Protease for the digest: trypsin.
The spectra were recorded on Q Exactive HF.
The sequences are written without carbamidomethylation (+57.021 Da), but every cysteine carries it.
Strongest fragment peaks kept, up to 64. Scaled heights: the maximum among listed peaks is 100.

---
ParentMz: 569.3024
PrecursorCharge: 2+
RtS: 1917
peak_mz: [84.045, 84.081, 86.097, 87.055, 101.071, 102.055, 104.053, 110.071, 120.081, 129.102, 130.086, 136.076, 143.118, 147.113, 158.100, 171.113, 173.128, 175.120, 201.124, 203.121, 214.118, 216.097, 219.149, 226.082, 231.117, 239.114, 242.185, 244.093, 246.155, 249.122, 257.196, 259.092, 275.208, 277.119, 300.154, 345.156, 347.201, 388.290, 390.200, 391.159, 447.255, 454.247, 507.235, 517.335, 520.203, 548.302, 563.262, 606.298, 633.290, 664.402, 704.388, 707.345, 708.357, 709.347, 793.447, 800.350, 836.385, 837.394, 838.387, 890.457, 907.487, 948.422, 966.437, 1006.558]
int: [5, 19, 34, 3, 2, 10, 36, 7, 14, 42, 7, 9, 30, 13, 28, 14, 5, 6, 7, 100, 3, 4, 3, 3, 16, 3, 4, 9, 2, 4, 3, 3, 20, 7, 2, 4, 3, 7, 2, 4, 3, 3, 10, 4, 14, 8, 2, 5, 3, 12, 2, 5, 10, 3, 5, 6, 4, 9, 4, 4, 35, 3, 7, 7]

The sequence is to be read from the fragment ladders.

Precursor m/z 569.3024 at 2+ works out to 1136.590 Da neutral mass.

y ladder from the C-terminus, baseline water + proton = 19.018:
y1 147.113: +128.095 = K
y2 275.208: +128.095 = K
y3 388.290: +113.082 = L/I
y4 517.335: +129.045 = E
y5 664.402: +147.067 = F
y6 793.447: +129.045 = E
y7 907.487: +114.040 = N
y8 1006.558: +99.071 = V
Gap between the last y ion and the whole peptide (MH+): 131.04 = M

From the N-terminus, the b series, with one proton (1.007) as its origin:
b2 231.117: +230.110 = a gap (could be E + T, or M + V, in either order)
b3 345.156: +114.039 = N

MVNEFEIKK matches; calculated mass 1136.590 Da. Note that the steps do not separate L from I.

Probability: 0.99
Peak annotations: y1+ = 147.113; y2+ = 275.208; y3+ = 388.290; y4+ = 517.335; y5+ = 664.402; y6+ = 793.447; y7+ = 907.487; y7++ = 454.247; y8+ = 1006.558; b2+ = 231.117; b3+ = 345.156; y1-H2O+ = 129.102; y1-NH3+ = 130.086; y2-H2O+ = 257.196; y7-NH3+ = 890.457; a2+ = 203.121; int. VN = 214.118; int. NE-CO = 216.097; int. NE-H2O = 226.082; int. IK = 242.185; int. NE = 244.093; int. EF-CO = 249.122; int. EF = 277.119; int. FEI = 390.200; int. NEF = 391.159; int. NEFE = 520.203; immonium E-H2O = 84.045; immonium K-NH3 = 84.081; immonium L/I = 86.097; immonium N = 87.055; immonium E = 102.055; immonium M = 104.053; immonium F = 120.081